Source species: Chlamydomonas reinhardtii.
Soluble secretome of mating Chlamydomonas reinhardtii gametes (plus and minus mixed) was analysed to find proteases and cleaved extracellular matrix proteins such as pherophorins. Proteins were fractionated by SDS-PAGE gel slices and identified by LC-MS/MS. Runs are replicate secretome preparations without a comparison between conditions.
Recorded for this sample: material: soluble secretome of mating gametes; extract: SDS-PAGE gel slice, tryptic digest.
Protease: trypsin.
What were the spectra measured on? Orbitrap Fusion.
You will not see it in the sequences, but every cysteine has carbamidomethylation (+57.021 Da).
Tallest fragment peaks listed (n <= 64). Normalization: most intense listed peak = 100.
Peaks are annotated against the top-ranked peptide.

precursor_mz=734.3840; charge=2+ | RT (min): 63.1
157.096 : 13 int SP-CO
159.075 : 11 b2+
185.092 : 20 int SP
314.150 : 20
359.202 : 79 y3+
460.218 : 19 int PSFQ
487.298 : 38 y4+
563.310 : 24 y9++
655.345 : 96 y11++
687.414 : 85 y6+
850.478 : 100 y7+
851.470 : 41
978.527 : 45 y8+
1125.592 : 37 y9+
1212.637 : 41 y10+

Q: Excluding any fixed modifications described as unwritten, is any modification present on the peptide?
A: No modifications to list.

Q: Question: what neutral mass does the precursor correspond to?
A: Mass (neutral) 1466.753 Da, computed as (m/z − 1.00728) × 2.

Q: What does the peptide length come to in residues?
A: 13 residues.

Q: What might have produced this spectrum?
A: ASPSFQYSIKPSR
Estimated confidence: 0.99

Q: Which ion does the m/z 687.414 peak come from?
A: The ion at m/z 687.414 is y6+, corresponding to the last 6 residues (SIKPSR), charge 1+.

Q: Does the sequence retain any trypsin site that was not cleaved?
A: There are none.

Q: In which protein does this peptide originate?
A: Hydroxyproline-rich glycoprotein VSP4 (Q94C44), residues 443 to 455; it is shared, with other genes numbering 1.